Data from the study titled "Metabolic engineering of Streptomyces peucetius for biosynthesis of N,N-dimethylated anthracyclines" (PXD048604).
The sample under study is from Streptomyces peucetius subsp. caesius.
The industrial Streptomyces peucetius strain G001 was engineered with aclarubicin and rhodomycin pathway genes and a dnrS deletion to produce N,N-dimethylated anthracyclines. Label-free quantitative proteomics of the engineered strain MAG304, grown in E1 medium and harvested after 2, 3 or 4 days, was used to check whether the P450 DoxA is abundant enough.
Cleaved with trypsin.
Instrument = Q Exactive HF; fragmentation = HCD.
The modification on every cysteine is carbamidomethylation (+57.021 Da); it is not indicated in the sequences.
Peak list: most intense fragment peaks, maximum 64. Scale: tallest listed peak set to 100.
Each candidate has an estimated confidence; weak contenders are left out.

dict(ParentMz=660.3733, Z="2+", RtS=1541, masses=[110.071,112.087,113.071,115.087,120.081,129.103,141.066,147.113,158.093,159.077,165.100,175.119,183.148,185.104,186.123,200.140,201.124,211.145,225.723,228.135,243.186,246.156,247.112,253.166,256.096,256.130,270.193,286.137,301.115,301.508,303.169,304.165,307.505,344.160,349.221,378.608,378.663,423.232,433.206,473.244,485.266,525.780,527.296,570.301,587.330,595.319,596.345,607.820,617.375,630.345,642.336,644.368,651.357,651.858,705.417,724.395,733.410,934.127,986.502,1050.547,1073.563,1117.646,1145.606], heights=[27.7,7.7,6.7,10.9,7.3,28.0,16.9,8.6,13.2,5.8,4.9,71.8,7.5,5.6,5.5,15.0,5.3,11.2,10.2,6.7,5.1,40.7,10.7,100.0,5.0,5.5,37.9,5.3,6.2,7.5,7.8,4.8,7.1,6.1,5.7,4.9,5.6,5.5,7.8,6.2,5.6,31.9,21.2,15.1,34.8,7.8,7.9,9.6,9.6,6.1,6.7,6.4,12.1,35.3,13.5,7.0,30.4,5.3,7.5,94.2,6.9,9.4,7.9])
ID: IRPSAAHPPFAR - 90%
Calculated mass: 1318.7258 Da
Mass error: +4.7 ppm
Bonds covered: 5 of 11
Order not shown by the fragments: I1-R2, P3-A6, P8-F10
Explained peaks: 175.119 y1; 246.156 y2; 587.330 y5; 724.395 y6; 1050.547 y10; 525.780 y10 2+; 270.193 b2; 596.345 b6; 733.410 b7; 1145.606 b11; 158.093 y1-NH3; 473.244 y4-NH3; 570.301 y5-NH3; 595.319 y11-NH3 2+; 253.166 b2-NH3; 705.417 a7; 651.357 prec-H2O 2+; 651.858 prec-NH3 2+; 141.066 internal SA-H2O; 159.077 internal SA; 256.130 internal PSA; 110.071 Imm-H; 112.087 Imm-R-NH3; 120.081 Imm-F